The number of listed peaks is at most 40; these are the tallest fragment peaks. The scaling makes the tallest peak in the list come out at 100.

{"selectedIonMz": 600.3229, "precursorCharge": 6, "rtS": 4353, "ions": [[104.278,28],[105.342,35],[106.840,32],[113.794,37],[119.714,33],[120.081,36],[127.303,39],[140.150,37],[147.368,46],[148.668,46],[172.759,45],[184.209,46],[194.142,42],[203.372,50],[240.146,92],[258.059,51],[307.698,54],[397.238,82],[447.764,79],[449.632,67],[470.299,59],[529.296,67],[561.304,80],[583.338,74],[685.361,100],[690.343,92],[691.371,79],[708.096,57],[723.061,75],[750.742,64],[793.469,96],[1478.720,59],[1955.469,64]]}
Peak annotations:
m/z 583.34: y5
m/z 793.47: y7
m/z 397.24: y7++
m/z 447.76: y8++
m/z 529.30: b5
m/z 723.06: b20+++
Plausible peptides:
* LGKTEIVQLLLQHMAHPDAATTNGYTPLHISAR, 60%
Observed mass: 3595.894 Da

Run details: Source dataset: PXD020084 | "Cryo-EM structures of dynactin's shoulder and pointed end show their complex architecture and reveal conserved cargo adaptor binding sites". The analysed material came from Homo sapiens. Experimental condition: run type: fraction series; material: purified dynactin complex from brain; treatment: BS3 crosslinking; dose: 1.5 mM BS3; time: 2 hours crosslinking at 4 °C; extract: strong cation exchange crosslink enrichment; fraction: SCX fractions 22-23. The protein sample was treated with trypsin for digestion. Spectrometer: Orbitrap Fusion Lumos.